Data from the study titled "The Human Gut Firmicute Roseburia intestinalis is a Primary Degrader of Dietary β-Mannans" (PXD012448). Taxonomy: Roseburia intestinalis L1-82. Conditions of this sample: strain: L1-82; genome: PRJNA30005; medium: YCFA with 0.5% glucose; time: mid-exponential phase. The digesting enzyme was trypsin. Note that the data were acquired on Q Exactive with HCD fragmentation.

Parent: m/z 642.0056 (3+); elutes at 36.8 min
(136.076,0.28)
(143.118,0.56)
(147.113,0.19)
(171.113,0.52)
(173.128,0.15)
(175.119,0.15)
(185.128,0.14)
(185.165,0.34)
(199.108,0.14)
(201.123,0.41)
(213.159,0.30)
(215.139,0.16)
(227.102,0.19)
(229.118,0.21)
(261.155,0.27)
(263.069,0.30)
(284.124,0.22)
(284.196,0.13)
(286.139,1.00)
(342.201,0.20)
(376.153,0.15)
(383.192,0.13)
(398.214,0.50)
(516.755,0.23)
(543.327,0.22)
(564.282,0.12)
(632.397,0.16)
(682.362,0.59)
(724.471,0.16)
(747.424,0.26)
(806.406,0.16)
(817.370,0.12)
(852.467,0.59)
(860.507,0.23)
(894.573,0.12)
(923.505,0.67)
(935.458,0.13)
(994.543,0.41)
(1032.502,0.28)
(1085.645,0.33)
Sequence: VADLGVDM[Oxidation]LAAGIGNIHGK[Carbamidomethyl] (long shot, 35%) / VADLGVDM[Oxidation]LAAGIGNIH[Carbamidomethyl]GK (long shot, 30%)
Positional isomers that this scan does not fully resolve.
Measured neutral mass: 1922.995 Da
Marked peaks for the leading candidate: 261.155 y2, 398.214 y3, 682.362 y6, 852.467 y8, 923.505 y9, 994.543 y10, 171.113 b2, 286.139 b3, 817.370 b8, 143.118 a2, 185.128 internal-LA, 201.123 internal-DL-CO, 229.118 internal-DL, 263.069 internal-DM[Oxidation], 376.153 internal-DM[Oxidation]L